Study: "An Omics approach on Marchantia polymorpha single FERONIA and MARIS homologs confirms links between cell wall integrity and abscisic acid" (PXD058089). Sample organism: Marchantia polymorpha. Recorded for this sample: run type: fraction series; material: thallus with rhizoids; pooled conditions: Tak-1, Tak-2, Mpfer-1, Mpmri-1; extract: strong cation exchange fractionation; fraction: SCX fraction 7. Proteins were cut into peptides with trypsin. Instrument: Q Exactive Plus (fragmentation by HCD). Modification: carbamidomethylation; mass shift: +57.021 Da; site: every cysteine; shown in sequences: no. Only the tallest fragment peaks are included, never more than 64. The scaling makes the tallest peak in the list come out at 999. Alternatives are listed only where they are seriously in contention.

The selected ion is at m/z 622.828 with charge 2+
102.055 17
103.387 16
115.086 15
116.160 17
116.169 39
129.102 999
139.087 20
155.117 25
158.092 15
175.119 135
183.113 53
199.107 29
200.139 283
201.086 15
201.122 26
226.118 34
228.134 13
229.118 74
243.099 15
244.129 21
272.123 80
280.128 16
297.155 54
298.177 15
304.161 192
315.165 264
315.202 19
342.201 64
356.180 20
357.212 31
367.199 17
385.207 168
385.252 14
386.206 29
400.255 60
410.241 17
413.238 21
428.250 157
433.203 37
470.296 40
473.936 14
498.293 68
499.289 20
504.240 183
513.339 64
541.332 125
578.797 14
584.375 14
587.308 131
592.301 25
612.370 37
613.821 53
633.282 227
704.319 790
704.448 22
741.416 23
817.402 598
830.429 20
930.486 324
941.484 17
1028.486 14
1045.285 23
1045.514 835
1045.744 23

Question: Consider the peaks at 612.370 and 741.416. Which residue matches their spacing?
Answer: Between the peaks lies a gap of 129.046, matching glutamate (E), for which the residue mass is 129.043.

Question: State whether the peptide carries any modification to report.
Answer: Nope.

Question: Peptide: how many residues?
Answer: The peptide is 11 residues long.

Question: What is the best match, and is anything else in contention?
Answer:
1) AKDLLAEAEER (prob. 99%)

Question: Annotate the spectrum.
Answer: 1045.514 [y(9)]; 704.319 [y(6)]; 817.402 [y(7)]; 930.486 [y(8)]; 200.139 [b(2)]; 315.165 [b(3)]; 633.282 [y(5)]; 304.161 [y(2)]; 504.240 [y(4)]; 385.207 [LAEA internal]; 428.250 [b(4)]; 175.119 [y(1)]; 587.308 [y(10)++]; 541.332 [b(5)]; 272.123 [AEA internal]; 229.118 [DL internal]; 513.339 [a(5)]; 342.201 [DLL internal]; 400.255 [a(4)]; 297.155 [b(3)-H2O]; 183.113 [b(2)-NH3]; 613.821 [prec-H2O++]; 470.296 [KDLL internal]; 612.370 [b(6)]; 433.203 [y(3)]; 357.212 [KDL internal]; 201.122 [DL-CO internal]; 741.416 [b(7)]; 413.238 [DLLA internal]; 244.129 [KD internal]; 102.055 [immonium E]; 410.241 [b(4)-H2O]; 941.484 [b(9)]; 158.092 [y(1)-NH3]; 298.177 [b(6)-NH3++]; 201.086 [AE internal]; 584.375 [a(6)]; 1028.486 [y(9)-NH3]; 578.797 [y(10)-NH3++]